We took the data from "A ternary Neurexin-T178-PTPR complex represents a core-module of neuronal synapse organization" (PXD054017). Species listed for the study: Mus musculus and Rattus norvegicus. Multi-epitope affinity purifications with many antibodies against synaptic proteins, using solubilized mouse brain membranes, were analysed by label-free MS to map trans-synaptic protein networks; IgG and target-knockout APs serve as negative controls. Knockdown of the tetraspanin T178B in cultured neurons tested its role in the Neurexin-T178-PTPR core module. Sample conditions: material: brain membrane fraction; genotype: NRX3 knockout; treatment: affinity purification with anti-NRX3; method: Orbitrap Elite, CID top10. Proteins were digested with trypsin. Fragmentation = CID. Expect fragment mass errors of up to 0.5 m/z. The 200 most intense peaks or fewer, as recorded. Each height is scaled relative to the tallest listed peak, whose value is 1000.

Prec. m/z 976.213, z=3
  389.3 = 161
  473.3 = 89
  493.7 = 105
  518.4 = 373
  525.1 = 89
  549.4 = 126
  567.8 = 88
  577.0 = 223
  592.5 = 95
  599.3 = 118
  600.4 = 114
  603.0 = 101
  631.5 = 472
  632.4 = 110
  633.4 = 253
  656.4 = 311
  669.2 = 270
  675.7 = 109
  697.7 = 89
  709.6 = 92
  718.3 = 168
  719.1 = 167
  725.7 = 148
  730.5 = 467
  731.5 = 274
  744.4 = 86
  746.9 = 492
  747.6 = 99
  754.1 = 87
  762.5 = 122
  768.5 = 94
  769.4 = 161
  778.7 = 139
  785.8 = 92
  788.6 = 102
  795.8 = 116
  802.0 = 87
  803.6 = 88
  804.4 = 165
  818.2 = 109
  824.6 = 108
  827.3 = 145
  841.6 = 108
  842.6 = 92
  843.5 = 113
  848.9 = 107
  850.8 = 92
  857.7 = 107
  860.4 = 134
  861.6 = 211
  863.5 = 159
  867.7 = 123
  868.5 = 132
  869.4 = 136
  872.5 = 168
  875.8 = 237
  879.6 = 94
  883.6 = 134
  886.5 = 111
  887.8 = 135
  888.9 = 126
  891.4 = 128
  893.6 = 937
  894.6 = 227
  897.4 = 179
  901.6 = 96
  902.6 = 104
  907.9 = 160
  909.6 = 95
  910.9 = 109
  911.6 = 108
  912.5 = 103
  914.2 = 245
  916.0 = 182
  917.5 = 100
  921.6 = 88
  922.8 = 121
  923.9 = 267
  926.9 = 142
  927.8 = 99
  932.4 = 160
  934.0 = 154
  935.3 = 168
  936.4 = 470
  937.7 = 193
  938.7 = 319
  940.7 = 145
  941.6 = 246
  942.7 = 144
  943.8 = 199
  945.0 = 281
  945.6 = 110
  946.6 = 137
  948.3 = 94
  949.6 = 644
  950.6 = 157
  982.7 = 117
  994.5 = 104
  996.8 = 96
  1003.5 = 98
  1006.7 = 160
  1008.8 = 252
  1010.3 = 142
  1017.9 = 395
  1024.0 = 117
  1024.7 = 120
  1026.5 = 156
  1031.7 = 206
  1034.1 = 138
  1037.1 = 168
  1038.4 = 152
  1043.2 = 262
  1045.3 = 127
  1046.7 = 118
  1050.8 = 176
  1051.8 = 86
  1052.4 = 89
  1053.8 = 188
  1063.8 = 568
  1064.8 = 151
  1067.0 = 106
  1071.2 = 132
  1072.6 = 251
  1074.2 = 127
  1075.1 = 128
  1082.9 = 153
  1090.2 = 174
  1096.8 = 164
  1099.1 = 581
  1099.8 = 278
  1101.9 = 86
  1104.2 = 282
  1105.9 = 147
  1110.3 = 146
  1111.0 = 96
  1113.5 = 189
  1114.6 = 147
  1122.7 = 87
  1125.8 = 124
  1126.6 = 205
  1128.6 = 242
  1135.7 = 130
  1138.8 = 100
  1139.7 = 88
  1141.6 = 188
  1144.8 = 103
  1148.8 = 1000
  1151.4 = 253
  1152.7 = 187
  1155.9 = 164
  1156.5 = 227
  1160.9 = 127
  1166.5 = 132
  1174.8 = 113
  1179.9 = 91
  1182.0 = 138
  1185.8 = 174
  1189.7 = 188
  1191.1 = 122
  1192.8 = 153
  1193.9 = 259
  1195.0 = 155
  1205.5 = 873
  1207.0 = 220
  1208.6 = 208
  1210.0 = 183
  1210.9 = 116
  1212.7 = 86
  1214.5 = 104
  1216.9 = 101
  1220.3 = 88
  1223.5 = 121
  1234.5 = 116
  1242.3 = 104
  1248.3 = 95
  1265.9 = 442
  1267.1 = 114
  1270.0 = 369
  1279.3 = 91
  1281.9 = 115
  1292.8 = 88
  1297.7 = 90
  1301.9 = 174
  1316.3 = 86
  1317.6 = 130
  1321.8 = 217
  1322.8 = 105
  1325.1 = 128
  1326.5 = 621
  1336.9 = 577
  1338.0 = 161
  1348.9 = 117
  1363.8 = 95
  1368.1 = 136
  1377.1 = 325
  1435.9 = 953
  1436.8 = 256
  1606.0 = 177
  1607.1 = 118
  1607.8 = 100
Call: AVLAAAIVDGDRIAVGLEEGLYVIELTR
Match confidence: secure
Modifications: none
Formula: C131H220N34O41
Explained intensity: 34%
Organism: Mus musculus
Residues whose order the peaks leave open: A1-V8, G10-R12
Peak assignments: 389.3 y3, 518.4 y4, 631.5 y5, 730.5 y6, 893.6 y7, 1006.7 y8, 1063.8 y9, 1192.8 y10, 1321.8 y11, 1052.4 y19²⁺, 709.6 b8, 824.6 b9, 1152.7 b12, 1265.9 b13, 1336.9 b14, 1435.9 b15, 746.9 b16²⁺, 1606.0 b17, 803.6 b17²⁺, 1017.9 b21²⁺, 1099.1 b22²⁺, 1148.8 b23²⁺, 1205.5 b24²⁺, 1270.0 b25²⁺, 1326.5 b26²⁺, 1377.1 b27²⁺, 592.5 b7-H2O, 632.4 y5 iso1, 731.5 y6 iso1, 894.6 y7 iso1, 1064.8 y9 iso1, 1267.1 b13 iso1, 1322.8 y11 iso1, 1338.0 b14 iso1, 1436.8 b15 iso1, 1607.1 b17 iso1